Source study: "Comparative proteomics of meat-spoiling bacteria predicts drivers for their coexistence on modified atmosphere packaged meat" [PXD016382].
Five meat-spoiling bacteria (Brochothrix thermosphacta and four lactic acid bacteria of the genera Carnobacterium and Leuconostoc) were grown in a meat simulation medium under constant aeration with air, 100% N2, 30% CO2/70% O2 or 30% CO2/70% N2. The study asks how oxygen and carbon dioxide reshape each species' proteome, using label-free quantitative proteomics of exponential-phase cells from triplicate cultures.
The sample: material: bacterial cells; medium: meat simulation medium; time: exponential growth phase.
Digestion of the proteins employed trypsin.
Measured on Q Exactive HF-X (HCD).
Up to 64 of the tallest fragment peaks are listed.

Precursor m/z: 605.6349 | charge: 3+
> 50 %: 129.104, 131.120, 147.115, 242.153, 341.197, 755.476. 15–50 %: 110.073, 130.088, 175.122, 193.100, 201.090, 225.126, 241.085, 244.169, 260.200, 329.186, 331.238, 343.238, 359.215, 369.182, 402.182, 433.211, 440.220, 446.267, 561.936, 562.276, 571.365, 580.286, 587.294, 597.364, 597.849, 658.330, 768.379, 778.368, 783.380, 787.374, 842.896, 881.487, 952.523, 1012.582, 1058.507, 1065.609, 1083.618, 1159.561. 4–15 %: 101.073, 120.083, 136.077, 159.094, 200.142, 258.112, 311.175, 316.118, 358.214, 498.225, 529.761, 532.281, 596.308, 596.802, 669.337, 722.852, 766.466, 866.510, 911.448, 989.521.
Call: LQEEGVTFQNHVNGDK (confidence 99%)
Modified residues: none; Molecular formula: C77H119N23O28; Calculated monoisotopic mass: 1813.8595 Da; Precursor error: +12.9 ppm; Matched intensity: 41%; Bonds covered: 11 of 15; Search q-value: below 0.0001; Precursor neutral mass: 1813.883 Da
Matched peaks:
* 101.073 = Imm-Q
* 110.073 = Imm-H
* 120.083 = Imm-F
* 129.104 = y1-H2O
* 130.088 = y1-NH3
* 147.115 = y1
* 225.126 = b2-NH3
* 242.153 = b2
* 316.118 = int EEG
* 433.211 = y4
* 529.761 = y9^2
* 532.281 = y5
* 580.286 = y10^2
* 658.330 = y12^2
* 669.337 = y6
* 722.852 = y13^2
* 768.379 = b14-H2O^2
* 778.368 = y14-H2O^2
* 783.380 = y7
* 787.374 = y14^2
* 842.896 = y15-NH3^2
* 911.448 = y8
* 1058.507 = y9
* 1159.561 = y10